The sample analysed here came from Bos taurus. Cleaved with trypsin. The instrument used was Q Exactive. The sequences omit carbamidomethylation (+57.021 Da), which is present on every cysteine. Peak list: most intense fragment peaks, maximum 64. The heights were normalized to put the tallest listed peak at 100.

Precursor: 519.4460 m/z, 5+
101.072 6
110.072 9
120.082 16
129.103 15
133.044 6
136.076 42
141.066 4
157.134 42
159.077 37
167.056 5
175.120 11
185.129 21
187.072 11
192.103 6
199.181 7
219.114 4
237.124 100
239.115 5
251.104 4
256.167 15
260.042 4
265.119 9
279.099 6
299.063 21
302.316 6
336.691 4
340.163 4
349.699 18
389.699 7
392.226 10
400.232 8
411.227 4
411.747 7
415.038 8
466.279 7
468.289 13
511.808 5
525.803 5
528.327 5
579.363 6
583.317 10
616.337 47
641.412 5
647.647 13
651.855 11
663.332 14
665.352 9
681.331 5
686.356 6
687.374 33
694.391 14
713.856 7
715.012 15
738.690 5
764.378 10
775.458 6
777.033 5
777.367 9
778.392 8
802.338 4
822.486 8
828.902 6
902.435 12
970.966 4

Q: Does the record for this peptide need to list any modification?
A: Modifications to report: none.

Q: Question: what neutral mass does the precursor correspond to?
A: First m/z − 1.00728, then × 5: 2592.194 Da.

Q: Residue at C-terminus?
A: R, that is, arginine.

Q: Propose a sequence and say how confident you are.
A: TYDATTHFETTCDDIKDIYKR (prob. 99%)

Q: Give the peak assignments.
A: 175.120: y1, 466.279: y3, 579.363: y4, 694.391: y5, 822.486: y6, 411.747: y6++, 468.289: y7++, 525.803: y8++, 583.317: y9++, 663.332: y10++, 713.856: y11++, 764.378: y12++, 828.902: y13++, 902.435: y14++, 970.966: y15++, 647.647: y15+++, 681.331: y16+++, 715.012: y17+++, 738.690: y18+++, 777.033: y19+++, 265.119: b2, 237.124: a2, 159.077: DA-CO internal, 187.072: DA internal, 239.115: TH internal, 251.104: YD-CO internal, 279.099: YD internal, 340.163: TTH internal, 110.072: immonium H, 120.082: immonium F, 133.044: immonium C(cam), 136.076: immonium Y, 777.367: y19+++ iso1